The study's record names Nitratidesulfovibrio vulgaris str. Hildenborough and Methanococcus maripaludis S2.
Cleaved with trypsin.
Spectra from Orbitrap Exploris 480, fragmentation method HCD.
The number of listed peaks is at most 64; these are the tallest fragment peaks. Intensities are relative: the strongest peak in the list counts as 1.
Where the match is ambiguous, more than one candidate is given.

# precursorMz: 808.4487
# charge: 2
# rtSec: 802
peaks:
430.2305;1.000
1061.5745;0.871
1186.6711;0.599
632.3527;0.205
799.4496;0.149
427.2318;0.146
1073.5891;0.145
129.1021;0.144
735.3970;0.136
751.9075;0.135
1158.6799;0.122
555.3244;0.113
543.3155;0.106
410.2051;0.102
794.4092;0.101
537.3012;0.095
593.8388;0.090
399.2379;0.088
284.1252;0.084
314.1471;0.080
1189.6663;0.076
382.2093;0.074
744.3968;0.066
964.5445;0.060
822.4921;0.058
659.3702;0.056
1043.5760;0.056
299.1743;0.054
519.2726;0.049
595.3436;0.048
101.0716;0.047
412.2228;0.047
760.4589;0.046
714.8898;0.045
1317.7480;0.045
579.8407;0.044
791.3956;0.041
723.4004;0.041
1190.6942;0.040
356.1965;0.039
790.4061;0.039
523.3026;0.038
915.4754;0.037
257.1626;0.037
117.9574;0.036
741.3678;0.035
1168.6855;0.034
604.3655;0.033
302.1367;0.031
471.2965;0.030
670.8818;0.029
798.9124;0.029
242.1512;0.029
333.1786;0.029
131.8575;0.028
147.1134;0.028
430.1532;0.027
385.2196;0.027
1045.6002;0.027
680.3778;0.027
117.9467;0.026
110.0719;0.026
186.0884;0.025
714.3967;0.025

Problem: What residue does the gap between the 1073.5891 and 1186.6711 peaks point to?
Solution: With a residue mass of 113.0841, leucine or isoleucine (L/I) matches the gap of 113.0820.

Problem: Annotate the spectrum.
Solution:
147.1134 y1
333.1786 y3
430.2305 y4
543.3155 y5
680.3778 y6
794.4092 y8
1061.5745 y11
1189.6663 y12
595.3436 y12²⁺
1317.7480 y14
659.3702 y14²⁺
723.4004 y15²⁺
751.9075 y16²⁺
299.1743 b3
356.1965 b4
427.2318 b5
555.3244 b6
822.4921 b9
1073.5891 b12
537.3012 b12²⁺
1186.6711 b13
593.8388 b13²⁺
670.8818 b15²⁺
735.3970 b16²⁺
129.1021 y1-H2O
412.2228 y4-H2O
1043.5760 y11-H2O
714.3967 y15-H2O²⁺
714.8898 y15-NH3²⁺
410.2051 b5-NH3
399.2379 a5
1045.6002 a12
1158.6799 a13
799.4496 precursor-H2O²⁺
186.0884 internal-GQ
257.1626 internal-GAK
284.1252 internal-PGE
314.1471 internal-GQGA
382.2093 internal-PGIGG
385.2196 internal-QGAK
519.2726 internal-PGIGGH
101.0716 Imm-Q
110.0719 Imm-H

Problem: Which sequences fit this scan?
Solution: {"IGQGAKPGIGGHLPGEK": "near certain, 99%"}